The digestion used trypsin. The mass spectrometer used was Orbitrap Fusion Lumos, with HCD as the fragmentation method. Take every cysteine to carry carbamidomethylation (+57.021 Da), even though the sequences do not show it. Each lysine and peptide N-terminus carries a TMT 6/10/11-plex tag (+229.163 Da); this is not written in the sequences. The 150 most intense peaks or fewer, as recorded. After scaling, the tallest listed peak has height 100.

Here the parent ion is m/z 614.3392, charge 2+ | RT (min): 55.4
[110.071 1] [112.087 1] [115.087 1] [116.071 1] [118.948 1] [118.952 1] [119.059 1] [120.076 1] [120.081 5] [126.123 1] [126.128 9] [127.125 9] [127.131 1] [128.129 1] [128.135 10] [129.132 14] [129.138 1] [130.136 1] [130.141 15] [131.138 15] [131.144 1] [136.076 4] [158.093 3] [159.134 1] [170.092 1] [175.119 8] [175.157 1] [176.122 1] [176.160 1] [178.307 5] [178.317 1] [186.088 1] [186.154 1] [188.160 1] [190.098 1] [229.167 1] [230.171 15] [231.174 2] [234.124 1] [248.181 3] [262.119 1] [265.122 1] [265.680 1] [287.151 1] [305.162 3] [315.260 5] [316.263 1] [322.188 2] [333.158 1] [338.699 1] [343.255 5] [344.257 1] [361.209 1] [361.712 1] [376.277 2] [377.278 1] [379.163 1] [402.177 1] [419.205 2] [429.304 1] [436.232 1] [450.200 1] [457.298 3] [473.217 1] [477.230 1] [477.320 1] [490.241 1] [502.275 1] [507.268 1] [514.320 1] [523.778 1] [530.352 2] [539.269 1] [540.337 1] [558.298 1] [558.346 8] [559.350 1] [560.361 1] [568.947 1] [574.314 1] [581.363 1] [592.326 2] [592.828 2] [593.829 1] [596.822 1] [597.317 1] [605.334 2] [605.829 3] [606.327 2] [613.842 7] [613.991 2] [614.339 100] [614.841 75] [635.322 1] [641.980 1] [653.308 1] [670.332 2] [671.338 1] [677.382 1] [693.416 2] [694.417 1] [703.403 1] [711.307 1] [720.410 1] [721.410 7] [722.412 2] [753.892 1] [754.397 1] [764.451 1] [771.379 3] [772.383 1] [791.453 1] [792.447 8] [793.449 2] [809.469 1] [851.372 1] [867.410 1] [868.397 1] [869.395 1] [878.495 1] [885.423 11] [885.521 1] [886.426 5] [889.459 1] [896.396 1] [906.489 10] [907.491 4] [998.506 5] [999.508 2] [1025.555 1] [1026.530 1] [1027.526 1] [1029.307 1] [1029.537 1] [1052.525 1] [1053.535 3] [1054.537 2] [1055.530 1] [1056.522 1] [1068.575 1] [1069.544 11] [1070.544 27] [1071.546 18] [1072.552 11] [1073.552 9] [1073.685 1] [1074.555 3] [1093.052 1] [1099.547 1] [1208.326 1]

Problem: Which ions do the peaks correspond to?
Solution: 175.119 is y1 | 322.188 is y2 | 436.232 is y3 | 507.268 is y4 | 670.332 is y5 | 771.379 is y6 | 885.423 is y7 | 343.255 is b1 | 457.298 is b2 | 558.346 is b3 | 721.410 is b4 | 792.447 is b5 | 906.489 is b6 | 158.093 is y1-NH3 | 305.162 is y2-NH3 | 419.205 is y3-NH3 | 490.241 is y4-NH3 | 653.308 is y5-NH3 | 867.410 is y7-H2O | 868.397 is y7-NH3 | 540.337 is b3-H2O | 703.403 is b4-H2O | 889.459 is b6-NH3 | 315.260 is a1 | 429.304 is a2 | 530.352 is a3 | 693.416 is a4 | 764.451 is a5 | 878.495 is a6 | 605.334 is prec-H2O 2+ | 605.829 is prec-NH3 2+ | 614.339 is prec 2+ | 186.088 is internal AN | 234.124 is internal NF-CO | 262.119 is internal NF | 333.158 is internal ANF | 379.163 is internal NTY | 450.200 is internal NTYA | 112.087 is immonium R-NH3 | 120.081 is immonium F | 136.076 is immonium Y | 230.171 is whole tag | 126.123 is tag reporter | 126.128 is tag reporter | 127.125 is tag reporter | 127.131 is tag reporter | 128.129 is tag reporter | 128.135 is tag reporter | 129.132 is tag reporter | 129.138 is tag reporter | 130.136 is tag reporter | 130.141 is tag reporter | 131.138 is tag reporter | 131.144 is tag reporter | 176.122 is y1 isotope | 231.174 is whole tag isotope | 316.263 is a1 isotope | 344.257 is b1 isotope | 559.350 is b3 isotope | 606.327 is prec-NH3 2+ isotope | 614.841 is prec 2+ isotope | 671.338 is y5 isotope | 694.417 is a4 isotope | 722.412 is b4 isotope | 772.383 is y6 isotope | 793.449 is b5 isotope | 869.395 is y7-NH3 isotope | 886.426 is y7 isotope | 907.491 is b6 isotope

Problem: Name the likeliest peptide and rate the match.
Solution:
#1 INTYANFR (prob. 99%)